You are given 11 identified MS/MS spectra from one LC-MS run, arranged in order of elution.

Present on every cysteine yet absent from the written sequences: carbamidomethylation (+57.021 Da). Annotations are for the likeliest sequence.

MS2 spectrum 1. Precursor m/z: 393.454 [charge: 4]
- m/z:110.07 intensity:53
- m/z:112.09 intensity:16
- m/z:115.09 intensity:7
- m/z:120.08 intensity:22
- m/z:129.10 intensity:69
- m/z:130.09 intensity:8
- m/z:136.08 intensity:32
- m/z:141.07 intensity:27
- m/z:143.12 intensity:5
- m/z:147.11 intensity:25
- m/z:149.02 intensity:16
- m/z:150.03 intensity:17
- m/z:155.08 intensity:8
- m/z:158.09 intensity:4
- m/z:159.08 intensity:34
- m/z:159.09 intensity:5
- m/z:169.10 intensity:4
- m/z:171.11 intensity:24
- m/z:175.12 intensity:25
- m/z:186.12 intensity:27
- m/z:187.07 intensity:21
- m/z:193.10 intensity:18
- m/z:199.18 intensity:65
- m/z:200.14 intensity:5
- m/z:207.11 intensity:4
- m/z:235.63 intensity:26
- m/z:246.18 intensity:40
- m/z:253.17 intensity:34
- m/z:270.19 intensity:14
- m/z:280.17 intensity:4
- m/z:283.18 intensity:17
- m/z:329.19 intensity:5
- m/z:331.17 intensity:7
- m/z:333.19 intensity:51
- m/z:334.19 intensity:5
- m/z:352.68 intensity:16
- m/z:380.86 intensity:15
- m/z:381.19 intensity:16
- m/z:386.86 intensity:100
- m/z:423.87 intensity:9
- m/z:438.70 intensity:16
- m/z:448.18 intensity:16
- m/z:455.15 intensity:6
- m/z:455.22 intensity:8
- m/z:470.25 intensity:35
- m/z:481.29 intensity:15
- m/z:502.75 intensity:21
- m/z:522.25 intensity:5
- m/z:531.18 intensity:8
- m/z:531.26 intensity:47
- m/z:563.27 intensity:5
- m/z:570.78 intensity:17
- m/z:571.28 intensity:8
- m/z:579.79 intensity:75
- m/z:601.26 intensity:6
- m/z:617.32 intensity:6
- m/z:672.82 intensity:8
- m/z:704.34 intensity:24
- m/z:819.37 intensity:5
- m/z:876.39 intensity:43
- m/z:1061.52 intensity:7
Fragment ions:
- 175.12: y1
- 333.19: y3
- 470.25: y4
- 235.63: y4++
- 617.32: y5
- 704.34: y6
- 352.68: y6++
- 819.37: y7
- 876.39: y8
- 438.70: y8++
- 502.75: y9++
- 1061.52: y10
- 531.26: y10++
- 579.79: y11++
- 386.86: y11+++
- 672.82: y13++
- 158.09: y1-NH3
- 522.25: y10-H2O++
- 570.78: y11-H2O++
- 571.28: y11-NH3++
- 199.18: a2
- 141.07: int(TG-H2O)
- 143.12: int(LG-CO)
- 155.08: int(PG)
- 159.08: int(TG)
- 171.11: int(LG)
- 186.12: int(GK)
- 187.07: int(GE)
- 283.18: int(PGK)
- 110.07: immonium H
- 112.09: immonium R-NH3
- 120.08: immonium F
Hits: {"LLGEPGKGDSFHTGR": 0.99}
Elemental formula: C68H107N21O22 | Monoisotopic mass: 1569.7900 Da | Matched intensity: 67% | Measured neutral mass: 1569.787 Da

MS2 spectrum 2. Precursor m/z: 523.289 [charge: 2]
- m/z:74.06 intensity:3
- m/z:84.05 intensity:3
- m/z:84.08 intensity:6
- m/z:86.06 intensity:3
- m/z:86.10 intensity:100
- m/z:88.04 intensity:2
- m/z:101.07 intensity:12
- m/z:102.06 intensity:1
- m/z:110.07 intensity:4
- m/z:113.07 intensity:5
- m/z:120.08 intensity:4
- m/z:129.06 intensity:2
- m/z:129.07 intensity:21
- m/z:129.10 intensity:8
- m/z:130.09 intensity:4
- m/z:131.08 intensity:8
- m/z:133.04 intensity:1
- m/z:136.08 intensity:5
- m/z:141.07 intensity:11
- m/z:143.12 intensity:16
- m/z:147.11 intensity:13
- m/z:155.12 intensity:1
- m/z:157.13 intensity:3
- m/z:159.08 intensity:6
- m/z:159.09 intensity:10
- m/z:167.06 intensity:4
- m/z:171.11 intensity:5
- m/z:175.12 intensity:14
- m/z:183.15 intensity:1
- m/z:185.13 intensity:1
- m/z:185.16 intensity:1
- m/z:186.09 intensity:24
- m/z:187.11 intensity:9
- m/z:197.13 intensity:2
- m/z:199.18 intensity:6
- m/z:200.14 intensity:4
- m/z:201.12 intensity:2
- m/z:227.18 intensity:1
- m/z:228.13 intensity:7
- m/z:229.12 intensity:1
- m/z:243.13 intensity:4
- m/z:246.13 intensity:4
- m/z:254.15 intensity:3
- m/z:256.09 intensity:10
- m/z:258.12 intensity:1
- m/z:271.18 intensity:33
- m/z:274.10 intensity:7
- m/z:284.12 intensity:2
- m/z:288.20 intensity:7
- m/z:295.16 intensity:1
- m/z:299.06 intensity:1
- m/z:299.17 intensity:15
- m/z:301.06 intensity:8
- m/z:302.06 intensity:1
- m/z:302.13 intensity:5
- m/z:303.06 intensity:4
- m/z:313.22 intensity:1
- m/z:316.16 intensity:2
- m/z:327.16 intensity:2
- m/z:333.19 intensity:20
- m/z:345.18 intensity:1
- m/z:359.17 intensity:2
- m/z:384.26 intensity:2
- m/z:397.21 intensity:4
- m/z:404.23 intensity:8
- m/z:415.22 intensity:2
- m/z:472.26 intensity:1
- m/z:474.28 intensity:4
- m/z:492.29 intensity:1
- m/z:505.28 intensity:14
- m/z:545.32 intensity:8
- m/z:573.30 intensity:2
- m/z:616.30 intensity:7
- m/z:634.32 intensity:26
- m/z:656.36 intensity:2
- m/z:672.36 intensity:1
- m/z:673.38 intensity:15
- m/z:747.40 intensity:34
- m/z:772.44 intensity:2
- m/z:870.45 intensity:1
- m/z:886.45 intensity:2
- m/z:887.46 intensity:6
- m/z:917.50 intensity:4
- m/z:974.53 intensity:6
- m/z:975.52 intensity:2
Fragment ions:
- 147.11: y1
- 333.19: y2
- 404.23: y3
- 505.28: y4
- 634.32: y5
- 747.40: y6
- 917.50: y8
- 974.53: y9
- 129.07: b2
- 186.09: b3
- 299.17: b4
- 129.10: y1-H2O
- 130.09: y1-NH3
- 316.16: y2-NH3
- 616.30: y5-H2O
- 101.07: a2
- 271.18: a4
- 143.12: int(GL-CO)
- 171.11: int(GL)
- 199.18: int(LI-CO)
- 227.18: int(LI)
- 228.13: int(GGL)
- 243.13: int(IE)
- 258.12: int(AW)
- 284.12: int(ETA-H2O)
- 302.13: int(ETA)
- 359.17: int(TAW)
- 415.22: int(IETA)
- 74.06: immonium T
- 84.05: immonium E-H2O
- 84.08: immonium K-NH3
- 86.10: immonium L/I
- 102.06: immonium E
- 159.09: immonium W
Hits: {"AGGLIETAWK": 0.99}
Elemental formula: C48H76N12O14 | Monoisotopic mass: 1044.5604 Da | Matched intensity: 68% | Measured neutral mass: 1044.563 Da
Probable second peptide in the scan: GTDVQAWIR (2+), giving b2 159.08, y1 175.12, b3 274.10, y2 288.20, y3 474.28, y4 545.32, y5 673.38

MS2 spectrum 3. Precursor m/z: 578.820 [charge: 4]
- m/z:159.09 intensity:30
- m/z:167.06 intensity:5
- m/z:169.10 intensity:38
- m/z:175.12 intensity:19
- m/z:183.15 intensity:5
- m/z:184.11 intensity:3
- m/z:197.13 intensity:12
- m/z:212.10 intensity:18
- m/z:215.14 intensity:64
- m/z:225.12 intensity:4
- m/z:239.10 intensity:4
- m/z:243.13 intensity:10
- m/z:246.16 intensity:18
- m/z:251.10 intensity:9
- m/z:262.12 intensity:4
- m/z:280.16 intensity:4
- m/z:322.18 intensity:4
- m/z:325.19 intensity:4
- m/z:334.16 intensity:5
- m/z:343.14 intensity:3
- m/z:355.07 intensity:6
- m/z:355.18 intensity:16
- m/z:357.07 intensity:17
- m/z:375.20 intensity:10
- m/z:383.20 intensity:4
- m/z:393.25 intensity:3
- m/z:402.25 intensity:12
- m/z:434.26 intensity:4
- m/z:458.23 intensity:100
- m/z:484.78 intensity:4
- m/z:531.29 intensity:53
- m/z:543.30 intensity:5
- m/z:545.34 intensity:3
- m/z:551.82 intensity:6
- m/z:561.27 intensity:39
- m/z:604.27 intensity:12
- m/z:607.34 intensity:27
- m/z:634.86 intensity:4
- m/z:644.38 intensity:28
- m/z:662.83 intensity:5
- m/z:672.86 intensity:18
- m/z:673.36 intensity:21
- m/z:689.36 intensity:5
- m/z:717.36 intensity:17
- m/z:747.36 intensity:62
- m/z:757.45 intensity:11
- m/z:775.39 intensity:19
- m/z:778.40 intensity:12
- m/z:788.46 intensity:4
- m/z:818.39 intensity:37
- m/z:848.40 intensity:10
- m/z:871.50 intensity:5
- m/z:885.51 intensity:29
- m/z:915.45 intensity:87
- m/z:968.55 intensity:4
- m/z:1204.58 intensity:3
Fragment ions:
- 175.12: y1
- 402.25: y3
- 531.29: y4
- 644.38: y5
- 757.45: y6
- 871.50: y7
- 968.55: y8
- 484.78: y8++
- 543.30: b10++
- 607.34: b11++
- 672.86: b12++
- 778.40: b14++
- 325.19: int(PNL)
- 673.36: b12++ M+1
Hits: {"KSFGRIPEAVQMPNLIEVQR": 0.90}
Elemental formula: C102H170N30O29S | Monoisotopic mass: 2311.2471 Da | Matched intensity: 23% | Measured neutral mass: 2311.251 Da
Probable second peptide in the scan: EIPAWWEAR (2+), giving b2 243.13, y2 246.16, y3 375.20, y4 561.27, y5 747.36, y6 818.39, y7 915.45

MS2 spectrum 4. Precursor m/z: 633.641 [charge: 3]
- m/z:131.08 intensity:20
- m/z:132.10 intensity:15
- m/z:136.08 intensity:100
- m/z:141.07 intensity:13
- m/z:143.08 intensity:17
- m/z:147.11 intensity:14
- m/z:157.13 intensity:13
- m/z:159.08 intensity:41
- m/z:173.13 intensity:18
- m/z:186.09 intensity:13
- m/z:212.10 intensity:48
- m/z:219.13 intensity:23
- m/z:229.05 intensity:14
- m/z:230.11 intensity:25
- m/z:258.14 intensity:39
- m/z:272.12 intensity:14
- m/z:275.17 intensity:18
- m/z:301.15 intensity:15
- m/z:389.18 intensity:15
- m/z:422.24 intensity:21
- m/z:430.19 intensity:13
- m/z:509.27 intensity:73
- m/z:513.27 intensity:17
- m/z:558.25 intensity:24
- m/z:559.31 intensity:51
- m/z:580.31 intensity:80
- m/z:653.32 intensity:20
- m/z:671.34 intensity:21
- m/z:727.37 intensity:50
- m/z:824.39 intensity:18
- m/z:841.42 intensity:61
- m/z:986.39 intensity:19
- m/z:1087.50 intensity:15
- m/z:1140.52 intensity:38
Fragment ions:
- 147.11: y1
- 275.17: y2
- 422.24: y3
- 509.27: y4
- 580.31: y5
- 727.37: y6
- 841.42: y7
- 159.08: b2
- 230.11: b3
- 301.15: b4
- 430.19: b5
- 558.25: b6
- 671.34: b7
- 258.14: y2-NH3
- 824.39: y7-NH3
- 1140.52: y10-NH3
- 141.07: b2-H2O
- 212.10: b3-H2O
- 653.32: b7-H2O
- 131.08: a2
- 143.08: int(AA)
- 186.09: int(AN)
- 272.12: int(AAE)
Hits: {"ASAAEQLAANMNFASFQK": 0.99}
Elemental formula: C82H127N23O27S | Monoisotopic mass: 1897.8992 Da | Matched intensity: 70% | Measured neutral mass: 1897.901 Da

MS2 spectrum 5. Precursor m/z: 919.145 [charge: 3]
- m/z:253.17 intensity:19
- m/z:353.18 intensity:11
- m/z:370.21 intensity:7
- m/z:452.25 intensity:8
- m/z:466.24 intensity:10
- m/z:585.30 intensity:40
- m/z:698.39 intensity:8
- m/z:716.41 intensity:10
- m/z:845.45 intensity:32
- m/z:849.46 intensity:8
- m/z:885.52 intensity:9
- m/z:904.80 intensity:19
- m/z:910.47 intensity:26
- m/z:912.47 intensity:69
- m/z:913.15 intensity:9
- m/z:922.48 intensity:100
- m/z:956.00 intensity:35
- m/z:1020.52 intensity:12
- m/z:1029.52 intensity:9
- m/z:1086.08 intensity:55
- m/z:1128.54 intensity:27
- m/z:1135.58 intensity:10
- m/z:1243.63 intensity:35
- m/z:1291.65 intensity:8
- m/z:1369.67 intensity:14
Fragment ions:
- 716.41: y7
- 845.45: y8
- 922.48: y17++
- 1029.52: y19++
- 1086.08: y20++
- 1243.63: y23++
- 585.30: b5
- 698.39: b6
- 912.47: b8
- 956.00: b17++
- 1020.52: b18++
- 253.17: b2-NH3
- 913.15: p-H2O+++
- 370.21: int(GIAQ)
Hits: {"IRAEDLVDGLSIREEVDEATGIAQR": 0.90}
Elemental formula: C115H195N35O43 | Monoisotopic mass: 2754.4148 Da | Matched intensity: 74% | Measured neutral mass: 2754.413 Da

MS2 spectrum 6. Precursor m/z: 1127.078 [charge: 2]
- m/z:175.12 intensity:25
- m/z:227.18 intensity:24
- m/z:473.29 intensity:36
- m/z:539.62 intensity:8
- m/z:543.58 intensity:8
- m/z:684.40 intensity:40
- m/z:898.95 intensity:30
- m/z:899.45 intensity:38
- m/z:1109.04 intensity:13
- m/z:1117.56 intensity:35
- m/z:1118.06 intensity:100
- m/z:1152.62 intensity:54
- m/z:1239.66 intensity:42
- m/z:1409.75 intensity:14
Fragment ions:
- 175.12: y1
- 684.40: y6
- 1152.62: y10
- 1239.66: y11
- 1409.75: y13
- 227.18: b2
- 1118.06: p-H2O++
Hits: {"ILVADDGCGLSPEELPVAIER": 0.90}
Elemental formula: C97H161N25O34S | Monoisotopic mass: 2252.1358 Da | Matched intensity: 64% | Measured neutral mass: 2252.141 Da

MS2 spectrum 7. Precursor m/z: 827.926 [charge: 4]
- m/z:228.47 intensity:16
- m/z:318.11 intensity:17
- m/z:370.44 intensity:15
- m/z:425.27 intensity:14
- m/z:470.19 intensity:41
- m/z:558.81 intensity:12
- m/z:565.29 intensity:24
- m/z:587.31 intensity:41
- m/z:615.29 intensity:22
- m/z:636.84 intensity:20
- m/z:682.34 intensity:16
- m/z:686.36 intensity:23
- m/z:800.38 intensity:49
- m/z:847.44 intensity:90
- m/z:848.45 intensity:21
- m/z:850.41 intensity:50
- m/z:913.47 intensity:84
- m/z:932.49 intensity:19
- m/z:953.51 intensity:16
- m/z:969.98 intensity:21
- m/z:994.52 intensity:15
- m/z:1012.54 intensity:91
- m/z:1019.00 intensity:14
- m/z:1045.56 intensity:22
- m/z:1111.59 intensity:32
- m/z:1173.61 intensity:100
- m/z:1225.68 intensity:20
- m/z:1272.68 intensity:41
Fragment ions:
- 425.27: y3
- 800.38: y6
- 913.47: y7
- 1012.54: y8
- 1111.59: y9
- 847.44: y15++
- 565.29: y15+++
- 1019.00: y18++
- 318.11: b3
- 686.36: b6
- 953.51: b9
- 558.81: b10++
- 1173.61: b11
- 587.31: b11++
- 1272.68: b12
- 636.84: b12++
- 994.52: y8-H2O
- 470.19: int(PEGAD)
Hits: {"MADVLRPLGYGVVDEPEGADLVVLNTCHIR": 0.90}
Elemental formula: C144H234N40O45S2 | Monoisotopic mass: 3307.6693 Da | Matched intensity: 77% | Measured neutral mass: 3307.675 Da

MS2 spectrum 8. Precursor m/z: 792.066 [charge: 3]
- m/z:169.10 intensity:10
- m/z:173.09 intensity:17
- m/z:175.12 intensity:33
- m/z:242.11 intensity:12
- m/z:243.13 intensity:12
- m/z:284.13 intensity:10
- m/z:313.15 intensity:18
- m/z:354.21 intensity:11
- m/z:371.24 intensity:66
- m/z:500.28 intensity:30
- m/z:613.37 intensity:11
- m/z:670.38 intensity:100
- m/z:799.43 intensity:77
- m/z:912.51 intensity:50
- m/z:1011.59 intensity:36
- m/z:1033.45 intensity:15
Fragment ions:
- 175.12: y1
- 371.24: y3
- 500.28: y4
- 613.37: y5
- 670.38: y6
- 799.43: y7
- 912.51: y8
- 1011.59: y9
- 173.09: b2
- 354.21: y3-NH3
- 242.11: b3-H2O
- 313.15: b4-H2O
- 169.10: int(AP)
- 243.13: int(IE)
- 284.13: int(PGE)
Hits: {"TASAPGEYSAADIEVLEGLEPVR": 0.90}
Elemental formula: C103H164N26O38 | Monoisotopic mass: 2373.1700 Da | Matched intensity: 97% | Measured neutral mass: 2373.176 Da

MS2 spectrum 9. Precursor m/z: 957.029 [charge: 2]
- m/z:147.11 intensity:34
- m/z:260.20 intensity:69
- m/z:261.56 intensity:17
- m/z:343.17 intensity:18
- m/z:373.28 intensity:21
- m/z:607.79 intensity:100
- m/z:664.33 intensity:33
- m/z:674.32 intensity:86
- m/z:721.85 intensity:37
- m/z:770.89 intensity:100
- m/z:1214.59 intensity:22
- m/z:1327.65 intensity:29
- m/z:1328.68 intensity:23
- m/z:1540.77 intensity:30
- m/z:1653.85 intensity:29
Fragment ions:
- 147.11: y1
- 260.20: y2
- 373.28: y3
- 343.17: b3
- 674.32: b6
- 1214.59: b11
- 607.79: b11++
- 1327.65: b12
- 664.33: b12++
- 1540.77: b14
- 770.89: b14++
- 1653.85: b15
Hits: {"RGEPAYPSENILNVLLK": 0.90}
Elemental formula: C86H141N23O26 | Monoisotopic mass: 1912.0418 Da | Matched intensity: 88% | Measured neutral mass: 1912.043 Da

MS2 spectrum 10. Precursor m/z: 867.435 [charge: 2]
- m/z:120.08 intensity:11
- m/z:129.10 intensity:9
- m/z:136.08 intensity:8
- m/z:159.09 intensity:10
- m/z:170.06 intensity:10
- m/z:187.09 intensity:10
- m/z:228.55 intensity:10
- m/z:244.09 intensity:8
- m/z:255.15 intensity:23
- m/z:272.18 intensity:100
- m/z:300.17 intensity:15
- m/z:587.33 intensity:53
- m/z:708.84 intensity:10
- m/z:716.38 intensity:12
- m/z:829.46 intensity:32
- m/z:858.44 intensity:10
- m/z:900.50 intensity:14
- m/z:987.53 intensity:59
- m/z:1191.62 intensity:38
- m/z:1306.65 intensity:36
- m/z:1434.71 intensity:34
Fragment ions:
- 587.33: y5
- 716.38: y6
- 829.46: y7
- 900.50: y8
- 987.53: y9
- 1191.62: y11
- 1306.65: y12
- 1434.71: y13
- 300.17: b2
- 708.84: y13-H2O++
- 272.18: a2
- 858.44: p-H2O++
- 244.09: int(QD)
- 120.08: immonium F
- 159.09: immonium W
Hits: {"WIQDGFSALEPMIAR": 0.99}
Elemental formula: C79H120N20O22S | Monoisotopic mass: 1732.8607 Da | Matched intensity: 86% | Measured neutral mass: 1732.855 Da

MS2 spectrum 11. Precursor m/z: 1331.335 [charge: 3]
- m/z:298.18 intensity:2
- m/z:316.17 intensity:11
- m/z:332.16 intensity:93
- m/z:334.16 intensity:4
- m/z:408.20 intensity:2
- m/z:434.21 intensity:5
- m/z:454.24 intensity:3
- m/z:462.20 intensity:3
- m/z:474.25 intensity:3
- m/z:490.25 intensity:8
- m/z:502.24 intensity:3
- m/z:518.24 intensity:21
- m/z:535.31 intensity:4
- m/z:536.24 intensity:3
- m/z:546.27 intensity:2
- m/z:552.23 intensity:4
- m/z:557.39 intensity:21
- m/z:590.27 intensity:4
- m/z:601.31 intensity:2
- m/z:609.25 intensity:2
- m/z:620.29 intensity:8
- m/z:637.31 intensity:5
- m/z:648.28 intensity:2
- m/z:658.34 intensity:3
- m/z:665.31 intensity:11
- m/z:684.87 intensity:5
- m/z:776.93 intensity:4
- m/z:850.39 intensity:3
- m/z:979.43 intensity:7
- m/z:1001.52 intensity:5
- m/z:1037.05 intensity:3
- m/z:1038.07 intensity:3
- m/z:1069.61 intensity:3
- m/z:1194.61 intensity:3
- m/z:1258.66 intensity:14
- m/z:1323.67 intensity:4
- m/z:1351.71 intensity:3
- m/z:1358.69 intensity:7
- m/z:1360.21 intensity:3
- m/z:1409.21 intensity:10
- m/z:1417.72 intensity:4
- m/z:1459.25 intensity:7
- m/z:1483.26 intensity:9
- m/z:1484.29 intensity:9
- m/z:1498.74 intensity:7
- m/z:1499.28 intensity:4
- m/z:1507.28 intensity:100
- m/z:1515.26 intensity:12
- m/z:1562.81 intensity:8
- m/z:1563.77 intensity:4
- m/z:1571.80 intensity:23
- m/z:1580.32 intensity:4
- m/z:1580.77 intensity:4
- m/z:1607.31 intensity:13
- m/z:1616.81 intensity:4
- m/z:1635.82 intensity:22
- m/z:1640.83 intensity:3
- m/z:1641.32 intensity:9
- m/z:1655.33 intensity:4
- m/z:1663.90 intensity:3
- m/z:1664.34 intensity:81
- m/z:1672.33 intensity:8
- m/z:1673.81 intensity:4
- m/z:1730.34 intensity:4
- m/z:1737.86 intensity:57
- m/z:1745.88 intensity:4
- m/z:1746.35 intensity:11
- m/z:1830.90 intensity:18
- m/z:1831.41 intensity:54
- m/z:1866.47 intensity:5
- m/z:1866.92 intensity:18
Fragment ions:
- 557.39: y4
- 1069.61: y9
- 535.31: y9++
- 684.87: y12++
- 776.93: y14++
- 1001.52: y18++
- 1037.05: y19++
- 1194.61: y22++
- 1258.66: y24++
- 1358.69: y26++
- 1409.21: y27++
- 1507.28: y29++
- 1571.80: y30++
- 1607.31: y31++
- 1635.82: y32++
- 1664.34: y33++
- 1737.86: y34++
- 1830.90: y35++
- 332.16: b3
- 518.24: b4
- 665.31: b5
- 850.39: b8
- 979.43: b9
- 1351.71: y12-NH3
- 1663.90: y15-NH3
- 1498.74: y29-NH3++
- 1562.81: y30-H2O++
- 1655.33: y33-H2O++
- 454.24: b4-CH4SO
- 601.31: b5-CH4SO
- 658.34: b6-CH4SO
- 490.25: a4
- 637.31: a5
- 298.18: int(PVT)
- 316.17: int(MAL)
- 1831.41: y35++ M+1
Hits: {"M[Oxidation]IAWFGGAEPVTAEGAMALASAYQAIGQNPQATDLIRR": 0.90}
Elemental formula: C175H275N49O54S2 | Monoisotopic mass: 3990.9720 Da | Matched intensity: 78% | Measured neutral mass: 3990.983 Da

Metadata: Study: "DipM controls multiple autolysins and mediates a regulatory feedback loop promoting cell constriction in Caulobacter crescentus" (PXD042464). The sample was prepared from Caulobacter vibrioides. The sample: strain: NA1000 derivative; material: cells; extract: anti-FLAG co-immunoprecipitation after formaldehyde crosslinking. The peptides result from digestion with trypsin. Setup: Q Exactive Plus, HCD.